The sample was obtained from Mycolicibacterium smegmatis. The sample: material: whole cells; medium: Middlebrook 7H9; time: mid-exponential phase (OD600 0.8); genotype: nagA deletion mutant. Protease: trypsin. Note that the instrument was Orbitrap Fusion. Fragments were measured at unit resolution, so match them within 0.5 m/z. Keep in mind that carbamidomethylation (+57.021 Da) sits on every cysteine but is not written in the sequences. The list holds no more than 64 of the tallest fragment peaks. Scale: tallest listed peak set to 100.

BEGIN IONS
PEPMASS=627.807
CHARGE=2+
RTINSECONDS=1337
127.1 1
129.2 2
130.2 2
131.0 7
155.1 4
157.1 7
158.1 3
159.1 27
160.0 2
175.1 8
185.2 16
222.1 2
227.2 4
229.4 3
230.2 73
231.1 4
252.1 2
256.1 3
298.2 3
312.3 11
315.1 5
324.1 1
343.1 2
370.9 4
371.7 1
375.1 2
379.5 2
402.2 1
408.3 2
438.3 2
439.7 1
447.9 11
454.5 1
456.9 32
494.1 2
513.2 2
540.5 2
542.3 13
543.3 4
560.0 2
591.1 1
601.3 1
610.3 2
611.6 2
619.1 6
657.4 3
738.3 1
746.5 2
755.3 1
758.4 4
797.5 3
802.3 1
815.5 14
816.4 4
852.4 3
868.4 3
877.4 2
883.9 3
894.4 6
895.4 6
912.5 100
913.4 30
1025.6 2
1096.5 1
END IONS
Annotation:
- 131.0: a2
- 157.1: y1-H2O
- 159.1: b2
- 175.1: y1
- 230.2: b3
- 312.3: y2
- 343.1: b4
- 408.3: y7^2+
- 447.9: y8-H2O^2+
- 456.9: y8^2+
- 542.3: y4
- 543.3: y4 iso1
- 657.4: y5
- 758.4: y6
- 815.5: y7
- 816.4: y7 iso1
- 894.4: y8-H2O
- 912.5: y8
- 913.4: y8 iso1
- 1025.6: y9
Ranked matches:
1. SAALPGTDTEHR [99%]
Chemical formula: C51H83N17O20; Monoisotopic mass: 1253.6000 Da; Matched intensity: 75%; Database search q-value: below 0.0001; Precursor neutral mass: 1253.599 Da